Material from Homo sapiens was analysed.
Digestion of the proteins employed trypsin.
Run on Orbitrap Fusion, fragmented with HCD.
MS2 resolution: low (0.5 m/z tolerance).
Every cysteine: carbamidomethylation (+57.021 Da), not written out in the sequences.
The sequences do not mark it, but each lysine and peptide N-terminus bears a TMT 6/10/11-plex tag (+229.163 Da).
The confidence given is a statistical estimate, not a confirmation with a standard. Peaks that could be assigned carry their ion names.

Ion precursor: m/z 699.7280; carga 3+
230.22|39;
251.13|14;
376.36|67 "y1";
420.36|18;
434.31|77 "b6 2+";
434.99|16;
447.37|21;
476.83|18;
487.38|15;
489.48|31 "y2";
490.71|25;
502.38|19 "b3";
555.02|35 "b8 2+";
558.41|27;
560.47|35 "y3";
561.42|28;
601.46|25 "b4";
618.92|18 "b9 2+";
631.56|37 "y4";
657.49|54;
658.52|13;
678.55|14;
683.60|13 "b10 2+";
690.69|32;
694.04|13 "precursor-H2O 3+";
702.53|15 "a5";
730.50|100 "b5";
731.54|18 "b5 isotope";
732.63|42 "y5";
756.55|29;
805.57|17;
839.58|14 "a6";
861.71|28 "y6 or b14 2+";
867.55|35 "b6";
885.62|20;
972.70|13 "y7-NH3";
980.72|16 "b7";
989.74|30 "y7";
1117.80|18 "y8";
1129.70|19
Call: SGQVEHLQQETAALK (prob. 99%)
Modified residues: only the fixed ones
Error: -0.5 ppm
Explained intensity: 62%
Backbone bonds with an ion: 12 of 14
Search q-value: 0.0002
From protein: Golgin subfamily A member 3 (GOLGA3, Q08378)
Taxon: Homo sapiens